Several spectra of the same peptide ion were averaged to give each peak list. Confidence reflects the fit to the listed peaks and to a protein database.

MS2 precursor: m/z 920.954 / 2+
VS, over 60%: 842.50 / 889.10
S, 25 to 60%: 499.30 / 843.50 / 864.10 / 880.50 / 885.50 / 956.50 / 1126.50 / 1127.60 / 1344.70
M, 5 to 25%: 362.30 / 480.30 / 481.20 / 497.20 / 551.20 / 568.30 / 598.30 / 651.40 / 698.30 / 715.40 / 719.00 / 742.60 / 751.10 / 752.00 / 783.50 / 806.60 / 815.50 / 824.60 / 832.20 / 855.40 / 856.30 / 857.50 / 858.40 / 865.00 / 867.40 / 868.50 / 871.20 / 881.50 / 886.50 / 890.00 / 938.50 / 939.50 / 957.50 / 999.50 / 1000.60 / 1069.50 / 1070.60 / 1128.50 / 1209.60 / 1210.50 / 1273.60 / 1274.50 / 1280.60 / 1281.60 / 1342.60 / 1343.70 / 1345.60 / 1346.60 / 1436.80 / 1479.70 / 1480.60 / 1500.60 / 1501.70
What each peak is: 362.30 [y(4)]; 499.30 [y(5) +H]; 598.30 [y(6) +V]; 842.50 [y(8) +PF]; 956.50 [y(9) +N]; 1069.50 [y(10) +I]; 1126.50 [y(11) +G]; 1273.60 [y(12) +M[+15.9949]]; 1344.70 [y(13) +A]; 751.10 [y(15)^2 +GV]; 815.50 [y(16)^2 +E]; 864.10 [y(17)^2 +P]; 497.20 [b(5)]; 568.30 [b(6) +A]; 715.40 [b(7) +M[+15.9949]]; 885.50 [b(9) +GI]; 999.50 [b(10) +N]; 1342.60 [b(13) +PFV]; 1479.70 [b(14) +H]; 824.60 [y(8)-H2O]; 938.50 [y(9)-H2O]; 939.50 [y(9)-NH3]; 806.60 [y(16)-H2O^2]; 480.30 [b(5)-NH3]; 551.20 [b(6)-NH3]; 698.30 [b(7)-NH3]; 867.40 [b(9)-H2O]; 868.50 [b(9)-NH3]; 857.50 [a(9)]; 843.50 [y(8) M+1]; 886.50 [b(9) M+1]; 957.50 [y(9) M+1]; 1000.60 [b(10) M+1]; 1070.60 [y(10) M+1]; 1127.60 [y(11) M+1]; 1274.50 [y(12) M+1]; 1343.70 [b(13) M+1]; 1345.60 [y(13) M+1]; 1480.60 [b(14) M+1]
Proposed peptide: NPEGVAM[+15.9949]GINPFVHGSAK
Reliability: 99%
Chemical formula: C80H125N23O25S
Theoretical neutral mass: 1839.8938 Da
Protein's organism: Escherichia coli

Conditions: The biological source of the sample is Escherichia coli. Fragmentation by CID. The fragment scans are low resolution (about ±0.5 m/z).